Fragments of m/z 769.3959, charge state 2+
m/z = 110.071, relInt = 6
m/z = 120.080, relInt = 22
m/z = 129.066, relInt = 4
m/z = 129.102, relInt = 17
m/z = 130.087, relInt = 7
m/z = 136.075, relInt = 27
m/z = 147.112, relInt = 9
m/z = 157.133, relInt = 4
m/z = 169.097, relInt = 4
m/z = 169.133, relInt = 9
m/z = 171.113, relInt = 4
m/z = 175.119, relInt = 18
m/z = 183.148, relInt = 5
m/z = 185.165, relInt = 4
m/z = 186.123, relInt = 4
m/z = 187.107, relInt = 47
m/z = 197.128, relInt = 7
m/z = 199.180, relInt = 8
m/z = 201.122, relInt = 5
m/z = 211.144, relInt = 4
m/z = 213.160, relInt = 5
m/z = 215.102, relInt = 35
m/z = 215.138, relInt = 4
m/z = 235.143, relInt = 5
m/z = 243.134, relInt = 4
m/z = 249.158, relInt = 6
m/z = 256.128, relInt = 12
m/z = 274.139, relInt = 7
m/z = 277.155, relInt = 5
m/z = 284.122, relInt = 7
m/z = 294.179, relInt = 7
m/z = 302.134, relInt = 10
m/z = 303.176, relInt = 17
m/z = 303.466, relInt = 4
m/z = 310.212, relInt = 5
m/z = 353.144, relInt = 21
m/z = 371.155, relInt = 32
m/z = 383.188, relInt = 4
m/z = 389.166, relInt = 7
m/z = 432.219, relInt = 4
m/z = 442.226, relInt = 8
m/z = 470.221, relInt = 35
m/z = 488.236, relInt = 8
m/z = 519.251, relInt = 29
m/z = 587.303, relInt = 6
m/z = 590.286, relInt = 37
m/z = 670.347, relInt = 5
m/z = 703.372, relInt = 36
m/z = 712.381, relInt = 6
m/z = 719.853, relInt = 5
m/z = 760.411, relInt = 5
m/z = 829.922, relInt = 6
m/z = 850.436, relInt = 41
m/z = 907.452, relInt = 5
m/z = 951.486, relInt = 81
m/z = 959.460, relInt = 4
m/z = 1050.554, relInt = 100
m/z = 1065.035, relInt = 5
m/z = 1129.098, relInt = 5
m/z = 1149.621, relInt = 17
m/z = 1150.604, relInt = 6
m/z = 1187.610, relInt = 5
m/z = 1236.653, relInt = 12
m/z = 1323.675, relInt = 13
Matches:
* DVSSVVTFLASEGAR | 99%
Precursor error: -0.7 ppm | Matched intensity: 71% | Backbone bonds with an ion: 12 of 14 | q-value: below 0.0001 | Stretches of unproven order: D1-V2, G13-A14
Marked peaks:
120.080,imm. F
129.066,int. GA
175.119,y1
187.107,a2
201.122,int. VT
215.102,b2
274.139,a3
284.122,b3-H2O
302.134,b3
303.176,y3
371.155,b4-H2O
389.166,b4
432.219,y4
470.221,b5-H2O
488.236,b5
519.251,y5
587.303,b6
590.286,y6
670.347,b7-H2O
703.372,y7
850.436,y8
951.486,y9
1050.554,y10
1149.621,y11
1236.653,y12
1323.675,y13

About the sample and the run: In terms of species, the sample is from Bacillus atrophaeus ATCC 9372. Recorded for this sample: strain: ATCC 9372; material: spores; extract: SDS-PAGE single band, trypsin digest. The peptides come from proteins digested with trypsin. Mass spectrometer used: Q Exactive HF.